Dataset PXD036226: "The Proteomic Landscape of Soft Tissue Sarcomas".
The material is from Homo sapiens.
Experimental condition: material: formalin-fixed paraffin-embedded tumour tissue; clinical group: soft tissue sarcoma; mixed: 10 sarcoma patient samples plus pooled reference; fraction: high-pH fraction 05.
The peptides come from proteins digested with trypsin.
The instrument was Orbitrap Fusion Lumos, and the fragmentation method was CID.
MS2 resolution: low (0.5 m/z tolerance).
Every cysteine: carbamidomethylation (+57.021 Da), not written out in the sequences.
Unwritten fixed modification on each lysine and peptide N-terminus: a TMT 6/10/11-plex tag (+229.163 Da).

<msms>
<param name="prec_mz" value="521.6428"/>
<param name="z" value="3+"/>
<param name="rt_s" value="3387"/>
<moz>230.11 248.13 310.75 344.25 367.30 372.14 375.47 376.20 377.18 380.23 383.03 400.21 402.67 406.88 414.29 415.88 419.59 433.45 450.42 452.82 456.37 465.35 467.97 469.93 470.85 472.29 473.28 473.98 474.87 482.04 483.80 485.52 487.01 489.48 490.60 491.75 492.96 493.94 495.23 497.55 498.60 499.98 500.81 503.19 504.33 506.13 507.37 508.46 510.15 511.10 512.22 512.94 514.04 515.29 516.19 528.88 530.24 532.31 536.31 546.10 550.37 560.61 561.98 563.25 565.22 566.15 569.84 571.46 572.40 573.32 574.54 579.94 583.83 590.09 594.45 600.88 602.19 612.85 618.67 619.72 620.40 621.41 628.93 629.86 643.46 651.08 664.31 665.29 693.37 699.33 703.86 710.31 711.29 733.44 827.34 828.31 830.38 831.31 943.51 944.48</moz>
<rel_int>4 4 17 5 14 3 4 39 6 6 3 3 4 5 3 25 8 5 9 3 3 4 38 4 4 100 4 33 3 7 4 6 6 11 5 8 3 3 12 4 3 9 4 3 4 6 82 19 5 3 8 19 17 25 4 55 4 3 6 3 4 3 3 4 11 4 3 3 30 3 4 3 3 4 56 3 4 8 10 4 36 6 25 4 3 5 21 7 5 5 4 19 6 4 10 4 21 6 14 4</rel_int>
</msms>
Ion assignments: {"376.20": "y1+ +K", "943.51": "y6+", "472.29": "y6++", "506.13": "b2+ +M(ox)E", "620.40": "b3+ +N", "310.75": "b3++", "528.88": "b7-H2O++", "367.30": "y4++ or b4++", "415.88": "y5++ or b5++", "489.48": "b6++ or y2+", "830.38": "b5+ or y5+", "621.41": "b3+ iso1", "944.48": "y6+ iso1"}
Candidate peptides:
- M(ox)ENLPFPLK - 98%
Formula: C67[13C]8H121N13[15N]2O18S
Error: +7.8 ppm
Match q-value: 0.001
Order not fixed by the main ion series: M1-E2, L4-L8